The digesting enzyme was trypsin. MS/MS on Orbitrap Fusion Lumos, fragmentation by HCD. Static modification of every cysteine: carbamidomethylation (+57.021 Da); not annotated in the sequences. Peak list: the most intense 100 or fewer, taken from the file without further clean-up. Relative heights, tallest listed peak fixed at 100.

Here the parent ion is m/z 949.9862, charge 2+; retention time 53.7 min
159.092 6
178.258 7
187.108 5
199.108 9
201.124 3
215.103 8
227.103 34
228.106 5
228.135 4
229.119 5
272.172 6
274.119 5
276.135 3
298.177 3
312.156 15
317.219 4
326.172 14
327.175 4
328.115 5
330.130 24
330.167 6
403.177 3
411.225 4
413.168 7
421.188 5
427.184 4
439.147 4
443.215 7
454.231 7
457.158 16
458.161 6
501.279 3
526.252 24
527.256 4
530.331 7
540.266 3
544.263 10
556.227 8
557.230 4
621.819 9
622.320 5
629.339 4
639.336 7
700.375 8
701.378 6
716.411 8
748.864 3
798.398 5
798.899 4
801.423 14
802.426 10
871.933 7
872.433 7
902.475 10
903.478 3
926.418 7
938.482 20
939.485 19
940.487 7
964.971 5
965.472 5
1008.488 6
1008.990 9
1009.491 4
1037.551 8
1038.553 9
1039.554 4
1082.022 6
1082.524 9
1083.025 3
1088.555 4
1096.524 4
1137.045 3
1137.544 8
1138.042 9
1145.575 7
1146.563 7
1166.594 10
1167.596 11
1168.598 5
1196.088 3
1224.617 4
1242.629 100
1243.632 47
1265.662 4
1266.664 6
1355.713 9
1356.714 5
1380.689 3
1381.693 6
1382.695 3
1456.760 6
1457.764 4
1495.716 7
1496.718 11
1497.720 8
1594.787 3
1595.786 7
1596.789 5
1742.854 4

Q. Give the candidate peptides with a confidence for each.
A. DVDLTLPGWGEWGGVGLK (99%)

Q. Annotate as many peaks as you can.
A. 159.092 = immonium W, 187.108 = a2, 215.103 = b2, 312.156 = int(DLT-H2O), 317.219 = y3, 330.130 = b3, 330.167 = int(DLT), 443.215 = b4, 526.252 = b5-H2O, 527.256 = b5-H2O isotope, 530.331 = y6, 544.263 = b5, 621.819 = y12^2+, 622.320 = y12^2+ isotope, 639.336 = b6-H2O, 716.411 = y7, 902.475 = y9, 903.478 = y9 isotope, 1088.555 = y10, 1145.575 = y11, 1224.617 = y12-H2O, 1242.629 = y12, 1243.632 = y12 isotope, 1355.713 = y13, 1356.714 = y13 isotope, 1456.760 = y14, 1457.764 = y14 isotope

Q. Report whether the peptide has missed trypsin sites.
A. None present.

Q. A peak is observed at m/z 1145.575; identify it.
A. The signal at m/z 1145.575 is annotated y11: the last 11 residues (GWGEWGGVGLK), charge 1+.

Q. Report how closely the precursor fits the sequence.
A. Against the calculated m/z of 949.9860, the error is +0.2 ppm.